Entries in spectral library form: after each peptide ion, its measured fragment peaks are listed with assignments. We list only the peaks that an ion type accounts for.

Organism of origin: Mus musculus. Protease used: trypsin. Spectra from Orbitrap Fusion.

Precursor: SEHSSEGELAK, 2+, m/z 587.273
110.071 / 23 <imm(H)>
129.102 / 7 <y1-H2O>
130.086 / 11 <y1-NH3>
147.113 / 16 <y1>
189.087 / 8 <a2>
217.083 / 7 <b2>
218.149 / 20 <y2>
331.232 / 14 <y3>
336.132 / 19 <b3-H2O>
354.142 / 22 <b3>
441.174 / 14 <b4>
470.232 / 28 <y9-H2O++>
479.236 / 100 <y9++>
517.298 / 12 <y5>
578.266 / 22 <precursor-H2O++>
578.768 / 26 <precursor-NH3++>
733.369 / 25 <y7>
820.406 / 50 <y8>
843.310 / 15 <b8>
956.400 / 12 <b9>
957.450 / 16 <y9>
Estimated probability: 0.99

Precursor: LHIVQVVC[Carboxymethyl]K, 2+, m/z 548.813
110.071 / 16 <imm(H)>
129.102 / 24 <y1-H2O>
147.112 / 11 <y1>
223.155 / 24 <a2>
251.150 / 100 <b2>
308.127 / 24 <y2>
327.201 / 9 <internal-VQV>
364.235 / 24 <b3>
407.192 / 7 <y3>
440.286 / 12 <internal-IVQV>
492.272 / 45 <y8++>
617.299 / 6 <y5-NH3>
690.435 / 8 <b6>
733.391 / 37 <y6>
846.474 / 75 <y7>
Estimated probability: 0.99

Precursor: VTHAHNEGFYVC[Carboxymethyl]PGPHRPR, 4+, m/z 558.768
173.128 / 16 <a2>
181.107 / 7 <internal-HA-CO>
201.123 / 9 <b2>
209.103 / 14 <internal-HA>
239.115 / 8 <internal-TH>
310.150 / 6 <internal-THA>
330.665 / 11 <b6++>
395.186 / 20 <b7++>
408.734 / 41 <y7++>
423.697 / 27 <b8++>
480.731 / 6 <y8-NH3++>
489.240 / 48 <y8++>
497.232 / 9 <b9++>
508.742 / 12 <y17++++>
518.285 / 6 <a5>
538.775 / 68 <y9++>
546.276 / 13 <b5>
608.621 / 8 <y15+++>
620.307 / 100 <y10++>
632.302 / 13 <y16+++>
677.984 / 27 <y17+++>
678.317 / 42 <y17+++ isotope>
693.840 / 26 <y11++>
711.668 / 27 <y18+++>
722.352 / 75 <y12++>
777.867 / 7 <y13-H2O++>
786.873 / 17 <y13++>
799.435 / 9 <y7-NH3>
816.462 / 6 <y7>
843.889 / 14 <y14++>
844.392 / 20 <y14++ isotope>
846.390 / 12 <b8>
912.420 / 17 <y15++>
947.942 / 15 <y16++>
993.452 / 12 <b9>
Estimated probability: 0.99

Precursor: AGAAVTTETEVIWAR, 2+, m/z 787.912
175.119 / 8 <y1>
200.102 / 20 <b3>
243.143 / 19 <a4>
271.139 / 42 <b4>
342.214 / 25 <a5>
370.210 / 15 <b5>
432.233 / 6 <y3>
471.257 / 6 <b6>
545.314 / 8 <y4>
644.385 / 9 <y5>
874.476 / 23 <y7>
1003.516 / 23 <y8>
1104.566 / 35 <y9>
1205.612 / 100 <y10>
1304.680 / 28 <y11>
Estimated probability: 0.99